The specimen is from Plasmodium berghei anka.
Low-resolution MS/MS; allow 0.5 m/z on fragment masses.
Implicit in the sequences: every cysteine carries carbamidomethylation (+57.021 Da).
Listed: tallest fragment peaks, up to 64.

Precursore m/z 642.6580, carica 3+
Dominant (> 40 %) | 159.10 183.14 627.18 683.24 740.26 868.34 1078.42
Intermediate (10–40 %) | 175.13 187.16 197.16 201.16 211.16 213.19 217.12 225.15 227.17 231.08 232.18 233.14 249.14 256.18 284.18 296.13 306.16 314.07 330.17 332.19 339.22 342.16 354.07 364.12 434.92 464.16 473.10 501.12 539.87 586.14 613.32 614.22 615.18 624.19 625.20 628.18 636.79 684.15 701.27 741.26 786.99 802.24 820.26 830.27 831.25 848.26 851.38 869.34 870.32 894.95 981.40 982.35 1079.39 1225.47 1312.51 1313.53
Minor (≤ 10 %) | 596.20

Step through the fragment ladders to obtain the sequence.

With a charge of 3+, the precursor at m/z 642.6580 amounts to 1924.952 Da as a neutral molecule.

y series, read from the C-terminus, starting from water plus a proton (19.018):
y1 175.13: +156.11 = R
y3 464.16: +289.03 = a gap, perhaps C(+57.02) + E
y4 627.18: +163.02 = Y
y5 740.26: +113.08 = L/I
y6 868.34: +128.08 = K/Q
y7 981.40: +113.06 = L/I
y8 1078.42: +97.02 = P
y9 1225.47: +147.05 = F
y10 1312.51: +87.04 = S
Whole peptide (MH+) minus the last y ion: 613.45 = a gap, not read here

b-ion ladder, read starting at the N-terminus, from a single proton (1.007):
b2 225.15: +224.14 = a gap, perhaps H + S
b3 354.07: +128.92 = E
b4 501.12: +147.05 = F
b5 614.22: +113.10 = L/I
b6 701.27: +87.05 = S
b7 848.26: +146.99 = F

Together the steps give [224.14]EFLSFPL(K/Q)LY[289.03]R, with each open stretch written as its mass. Mass does not tell L from I, so L stands for either.

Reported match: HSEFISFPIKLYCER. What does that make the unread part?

- HS: calculated 224.091, observed 224.14
- C[Carbamidomethyl]E: calculated 289.073, observed 289.03
Peptide mass: 1924.951 Da (calculated).

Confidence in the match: very strong
Peaks accounted for:
y1: 175.13
b2: 225.15
y4++: 314.07
b3: 354.07
y3: 464.16
b8++ or a4: 473.10
b4: 501.12
y8++: 539.87
b5-H2O: 596.20
y9++: 613.32
b5: 614.22
y4: 627.18
y4 13C: 628.18
parent-H2O+++: 636.79
b6-H2O: 683.24
b6-H2O 13C: 684.15
b6: 701.27
y5: 740.26
y5 13C: 741.26
y12++: 786.99
b7-H2O: 830.27
b7-H2O 13C: 831.25
b7: 848.26
y13++: 851.38
y6: 868.34
y6 13C: 869.34
y14++: 894.95
y7: 981.40
y7 13C: 982.35
y8: 1078.42
y8 13C: 1079.39
y9: 1225.47
y10: 1312.51
y10 13C: 1313.53